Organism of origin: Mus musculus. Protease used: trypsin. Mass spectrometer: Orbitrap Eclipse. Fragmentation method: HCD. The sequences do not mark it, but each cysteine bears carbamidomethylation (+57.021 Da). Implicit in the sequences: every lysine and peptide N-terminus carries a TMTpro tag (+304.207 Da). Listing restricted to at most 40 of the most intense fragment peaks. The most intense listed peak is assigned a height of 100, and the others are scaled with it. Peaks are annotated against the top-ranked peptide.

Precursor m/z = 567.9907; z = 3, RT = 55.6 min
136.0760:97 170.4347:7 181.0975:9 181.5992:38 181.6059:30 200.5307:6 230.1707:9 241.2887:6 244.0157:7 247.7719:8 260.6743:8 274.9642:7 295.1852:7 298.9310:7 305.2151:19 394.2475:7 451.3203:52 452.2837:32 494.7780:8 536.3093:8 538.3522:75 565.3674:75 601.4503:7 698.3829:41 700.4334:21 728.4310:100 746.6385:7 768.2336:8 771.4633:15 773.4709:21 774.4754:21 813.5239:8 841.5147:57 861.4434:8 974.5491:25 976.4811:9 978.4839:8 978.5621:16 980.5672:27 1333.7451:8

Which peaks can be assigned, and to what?
- y1, 451.3203
- y2, 538.3522
- y3, 698.3829
- y4, 861.4434
- b1, 452.2837
- b2, 565.3674
- b3, 728.4310
- b4, 841.5147
- y2-H2O^2, 260.6743
- a3, 700.4334
- a4, 813.5239
- imm(Y), 136.0760
- cleaved tag, 305.2151

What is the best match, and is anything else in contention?
1. FLYLYCSK, 99%

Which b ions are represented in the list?
b1, b2, b3 and b4.

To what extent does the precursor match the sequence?
Computed m/z 567.9892, giving +2.7 ppm error.

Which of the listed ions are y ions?
y1, y2, y3 and y4.